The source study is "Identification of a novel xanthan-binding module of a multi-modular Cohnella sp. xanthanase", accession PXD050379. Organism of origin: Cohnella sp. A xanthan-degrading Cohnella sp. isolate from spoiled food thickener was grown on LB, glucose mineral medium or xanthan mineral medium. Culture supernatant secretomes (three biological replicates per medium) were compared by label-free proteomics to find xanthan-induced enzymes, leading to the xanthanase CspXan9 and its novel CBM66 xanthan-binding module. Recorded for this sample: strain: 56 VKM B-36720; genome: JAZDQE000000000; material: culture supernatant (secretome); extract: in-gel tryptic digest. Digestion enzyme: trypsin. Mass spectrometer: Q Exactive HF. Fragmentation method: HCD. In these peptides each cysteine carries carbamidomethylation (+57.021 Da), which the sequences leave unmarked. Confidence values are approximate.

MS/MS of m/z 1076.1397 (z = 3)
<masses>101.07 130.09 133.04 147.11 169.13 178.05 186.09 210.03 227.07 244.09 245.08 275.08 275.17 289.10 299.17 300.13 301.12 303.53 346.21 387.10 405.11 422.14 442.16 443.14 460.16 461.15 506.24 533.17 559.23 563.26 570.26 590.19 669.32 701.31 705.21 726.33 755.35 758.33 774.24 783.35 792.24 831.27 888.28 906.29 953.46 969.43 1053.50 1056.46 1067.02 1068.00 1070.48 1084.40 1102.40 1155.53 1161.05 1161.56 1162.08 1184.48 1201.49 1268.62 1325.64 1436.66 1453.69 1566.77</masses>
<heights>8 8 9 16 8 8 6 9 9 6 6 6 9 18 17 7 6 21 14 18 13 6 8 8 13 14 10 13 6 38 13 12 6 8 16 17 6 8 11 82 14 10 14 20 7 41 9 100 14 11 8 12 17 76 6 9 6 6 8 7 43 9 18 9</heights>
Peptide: [Acetyl]-DSCQGDSGGPVVCNGQLQGIVSWGYGCAQK
Certainty: 85%
Not ruled out: something unlisted, 15%
Chemical formula: C133H204N40O48S3
Theoretical neutral mass: 3225.3914 Da
Precursor mass error: +1.8 ppm
Peak annotations:
- imm. Q, 101.07
- y(1)-NH3, 130.09
- imm. C(cam), 133.04
- y(1), 147.11
- internal QG, 186.09
- b(2)-H2O, 227.07
- b(2), 245.08
- internal CN, 275.08
- y(2), 275.17
- internal CQ, 289.10
- internal GQL, 299.17
- internal NGQ, 300.13
- internal QGD, 301.12
- y(3), 346.21
- b(3)-H2O, 387.10
- b(3), 405.11
- internal CNGQ, 460.16
- internal CQGD, 461.15
- y(4), 506.24
- b(4), 533.17
- y(5), 563.26
- b(5), 590.19
- b(6), 705.21
- y(6), 726.33
- b(7)-H2O, 774.24
- y(7), 783.35
- b(7), 792.24
- b(8)-H2O, 831.27
- b(9)-H2O, 888.28
- b(9), 906.29
- y(8), 969.43
- y(9), 1056.46
- b(11)-H2O, 1084.40
- b(11), 1102.40
- y(10), 1155.53
- y(21)²⁺, 1161.05
- y(21)²⁺ M+1, 1161.56
- b(12), 1201.49
- y(11), 1268.62
- y(12), 1325.64
- y(13)-NH3, 1436.66
- y(13), 1453.69
- y(14), 1566.77